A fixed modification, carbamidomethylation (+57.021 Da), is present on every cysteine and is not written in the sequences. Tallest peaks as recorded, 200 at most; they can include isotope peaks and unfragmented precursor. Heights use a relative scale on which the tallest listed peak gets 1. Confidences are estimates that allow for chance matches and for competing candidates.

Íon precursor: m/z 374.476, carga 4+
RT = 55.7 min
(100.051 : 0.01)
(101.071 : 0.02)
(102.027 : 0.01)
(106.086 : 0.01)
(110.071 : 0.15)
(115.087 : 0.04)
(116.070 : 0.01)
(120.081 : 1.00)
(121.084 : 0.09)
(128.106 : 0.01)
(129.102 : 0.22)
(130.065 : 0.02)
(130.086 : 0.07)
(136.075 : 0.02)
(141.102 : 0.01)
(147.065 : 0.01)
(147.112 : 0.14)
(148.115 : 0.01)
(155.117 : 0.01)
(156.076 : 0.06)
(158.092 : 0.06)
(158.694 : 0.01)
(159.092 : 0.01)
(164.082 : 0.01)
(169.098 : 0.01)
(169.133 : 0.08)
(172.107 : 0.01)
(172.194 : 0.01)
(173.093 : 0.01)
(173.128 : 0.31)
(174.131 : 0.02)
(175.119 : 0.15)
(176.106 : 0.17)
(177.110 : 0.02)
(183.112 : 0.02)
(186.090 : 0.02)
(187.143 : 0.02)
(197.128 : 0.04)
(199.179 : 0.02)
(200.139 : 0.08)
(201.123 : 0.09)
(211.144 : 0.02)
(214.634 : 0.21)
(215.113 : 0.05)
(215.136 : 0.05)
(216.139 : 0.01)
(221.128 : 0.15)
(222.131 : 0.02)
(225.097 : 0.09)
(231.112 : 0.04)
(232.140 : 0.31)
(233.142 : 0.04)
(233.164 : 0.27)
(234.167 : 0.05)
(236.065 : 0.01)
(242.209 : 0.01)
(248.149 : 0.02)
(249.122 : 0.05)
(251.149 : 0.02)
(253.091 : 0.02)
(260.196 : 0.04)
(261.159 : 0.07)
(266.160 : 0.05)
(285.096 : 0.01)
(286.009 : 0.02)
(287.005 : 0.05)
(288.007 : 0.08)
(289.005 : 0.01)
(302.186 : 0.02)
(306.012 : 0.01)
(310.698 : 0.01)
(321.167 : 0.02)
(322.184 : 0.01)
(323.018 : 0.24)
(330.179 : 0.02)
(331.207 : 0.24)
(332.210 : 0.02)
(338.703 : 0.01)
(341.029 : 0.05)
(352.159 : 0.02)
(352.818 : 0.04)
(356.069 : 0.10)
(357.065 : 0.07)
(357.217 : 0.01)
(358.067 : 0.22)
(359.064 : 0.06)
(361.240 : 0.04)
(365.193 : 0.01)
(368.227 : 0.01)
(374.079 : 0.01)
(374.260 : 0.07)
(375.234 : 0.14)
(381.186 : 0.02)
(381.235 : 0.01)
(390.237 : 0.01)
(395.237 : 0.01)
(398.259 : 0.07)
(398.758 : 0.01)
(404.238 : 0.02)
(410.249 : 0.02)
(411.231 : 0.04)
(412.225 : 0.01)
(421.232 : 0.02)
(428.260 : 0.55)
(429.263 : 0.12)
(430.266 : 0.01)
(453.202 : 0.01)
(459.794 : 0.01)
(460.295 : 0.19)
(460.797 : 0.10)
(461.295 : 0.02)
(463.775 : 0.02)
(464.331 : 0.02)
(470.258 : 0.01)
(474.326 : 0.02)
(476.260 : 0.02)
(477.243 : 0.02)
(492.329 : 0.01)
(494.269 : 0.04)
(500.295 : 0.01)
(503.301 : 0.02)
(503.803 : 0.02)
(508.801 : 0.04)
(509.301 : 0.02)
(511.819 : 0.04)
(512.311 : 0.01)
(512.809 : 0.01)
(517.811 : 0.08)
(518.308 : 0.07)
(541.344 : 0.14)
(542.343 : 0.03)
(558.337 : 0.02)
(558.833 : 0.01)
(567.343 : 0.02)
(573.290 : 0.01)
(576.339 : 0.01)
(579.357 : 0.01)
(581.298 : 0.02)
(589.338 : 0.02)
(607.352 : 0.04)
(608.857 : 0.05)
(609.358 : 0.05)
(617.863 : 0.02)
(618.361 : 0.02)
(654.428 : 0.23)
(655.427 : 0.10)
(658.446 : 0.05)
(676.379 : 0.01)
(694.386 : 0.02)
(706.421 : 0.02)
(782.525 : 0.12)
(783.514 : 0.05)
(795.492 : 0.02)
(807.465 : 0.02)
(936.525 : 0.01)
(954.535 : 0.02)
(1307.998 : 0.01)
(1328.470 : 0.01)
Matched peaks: y1 +R 175.119, y2 +G 232.140, y3 +V 331.207, y4 +P 428.260, y4++ 214.634, y5 +L 541.344, y6 +L 654.428, y7 +K 782.525, y8++ +H 460.295, y9++ +N(deam) 517.811, y10++ +V 567.343, y11++ +T 617.863, b2 +IF 261.159, b7++ 421.232, b8 +L 954.535, y1-NH3 158.092, y2-NH3 215.113, y4-H2O 410.249, y4-NH3 411.231, y11-H2O++ 608.857, y11-NH3++ 609.358, b7-H2O++ 412.225, b8-H2O 936.525, a2 233.164, int PV-CO 169.133, int TV-CO 173.128, int TV-H2O 183.112, int PV 197.128, int TV 201.123, int LP 211.144, int FT-CO 221.128, int N(deam)H-CO 225.097, int FT-H2O 231.112, int FT 249.122, int N(deam)H 253.091, int HK 266.160, int VN(deam)H 352.159, int N(deam)HK 381.186, int HKLL 492.329, int N(deam)HKL 494.269, Imm-H 110.071, Imm-F 120.081, Imm-F M+1 121.084, int TV-CO M+1 174.131, y4++ M+1 215.136, int FT-CO M+1 222.131, y2 M+1 233.142, a2 M+1 234.167, y3 M+1 332.210, y4 M+1 429.263, y4 M+2 430.266, y8++ M+1 460.797, y8++ M+2 461.295, y9++ M+1 518.308, y5 M+1 542.343, y11++ M+1 618.361, y6 M+1 655.427
Likeliest peptide: IFTVN(deam)HKLLPVGR
Confidence in the match: 0.99
Runners-up: none
Formula: C70H115N19O17
Theoretical neutral mass: 1493.8718 Da
Cleavages seen: 11 of 12
Protein's organism: Homo sapiens
Residues whose order the peaks leave open: I1-F2

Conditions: The sample was taken from Homo sapiens. Experimental condition: material: ejaculated spermatozoa. Proteolysis was carried out with trypsin. How were the ions fragmented? By HCD.